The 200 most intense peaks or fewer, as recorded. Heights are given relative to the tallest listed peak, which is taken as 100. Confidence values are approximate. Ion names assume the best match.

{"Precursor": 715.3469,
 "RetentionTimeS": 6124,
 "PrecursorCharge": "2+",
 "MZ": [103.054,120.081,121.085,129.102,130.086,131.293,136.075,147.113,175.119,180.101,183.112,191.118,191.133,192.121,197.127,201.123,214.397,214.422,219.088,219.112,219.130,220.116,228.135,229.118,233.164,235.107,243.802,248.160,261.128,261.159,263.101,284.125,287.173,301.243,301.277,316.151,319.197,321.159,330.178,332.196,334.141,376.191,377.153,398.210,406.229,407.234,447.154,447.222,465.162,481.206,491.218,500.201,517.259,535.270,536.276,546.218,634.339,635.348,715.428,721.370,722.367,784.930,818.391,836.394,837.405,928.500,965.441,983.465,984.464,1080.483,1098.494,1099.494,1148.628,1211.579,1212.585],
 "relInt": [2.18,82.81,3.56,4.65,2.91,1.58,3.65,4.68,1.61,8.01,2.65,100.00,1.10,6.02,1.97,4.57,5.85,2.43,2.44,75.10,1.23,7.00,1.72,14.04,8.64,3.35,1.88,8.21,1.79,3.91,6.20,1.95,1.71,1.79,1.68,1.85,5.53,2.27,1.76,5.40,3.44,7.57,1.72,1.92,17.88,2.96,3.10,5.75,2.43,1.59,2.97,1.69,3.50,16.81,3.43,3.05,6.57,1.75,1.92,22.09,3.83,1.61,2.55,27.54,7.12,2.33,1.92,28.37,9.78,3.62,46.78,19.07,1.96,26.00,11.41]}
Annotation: nothing assigned
Candidate peptides: none found

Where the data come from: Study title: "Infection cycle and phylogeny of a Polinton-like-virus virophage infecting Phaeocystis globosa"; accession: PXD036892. Conditions of this sample: method: Q Exactive HF. The proteins underwent trypsin digestion. MS/MS fragmentation: HCD.